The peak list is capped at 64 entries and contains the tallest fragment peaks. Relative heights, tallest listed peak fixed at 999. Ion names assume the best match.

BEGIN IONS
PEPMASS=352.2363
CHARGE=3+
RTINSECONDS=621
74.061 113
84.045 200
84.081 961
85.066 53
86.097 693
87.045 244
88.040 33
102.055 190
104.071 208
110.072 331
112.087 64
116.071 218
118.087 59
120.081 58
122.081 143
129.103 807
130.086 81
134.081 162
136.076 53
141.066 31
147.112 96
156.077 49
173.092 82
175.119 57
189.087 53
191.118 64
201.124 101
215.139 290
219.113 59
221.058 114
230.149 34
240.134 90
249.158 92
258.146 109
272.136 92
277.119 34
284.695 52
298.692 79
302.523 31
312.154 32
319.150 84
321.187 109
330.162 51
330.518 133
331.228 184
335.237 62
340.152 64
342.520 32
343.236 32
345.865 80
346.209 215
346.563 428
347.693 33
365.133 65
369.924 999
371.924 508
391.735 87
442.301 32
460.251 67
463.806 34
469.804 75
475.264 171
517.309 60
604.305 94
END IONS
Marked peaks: 118.087 y1 +V, 215.139 y2 +P, 343.236 y3 +K, 442.301 y4 +V, 335.237 y6^2+ +KV, 463.806 y8^2+ +EK, 258.146 b2 +KE, 240.134 b2-H2O, 249.158 b4-NH3^2+, 298.692 b5-NH3^2+, 230.149 a2, 346.563 precursor-NH3^3+, 84.045 imm E-H2O, 84.081 imm K-NH3, 102.055 imm E
Call: KEKKVVKPV
Confidence in the match: 90%
Other possibilities: none found
Precursor error: -3.7 ppm
Bonds covered: 7 of 8
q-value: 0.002
Neutral mass: 1053.687 Da

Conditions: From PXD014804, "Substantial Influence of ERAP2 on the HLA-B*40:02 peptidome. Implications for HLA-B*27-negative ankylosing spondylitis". Sample species: Homo sapiens. Recorded for this sample: strain: HMy2.C1R transfected with HLA-B*40:02; material: B lymphoblastoid cells; extract: HLA class I-bound peptides (W6/32 immunoaffinity, acid elution). The peptides were analyzed without enzymatic digestion. The instrument was Q Exactive, and the fragmentation method was HCD.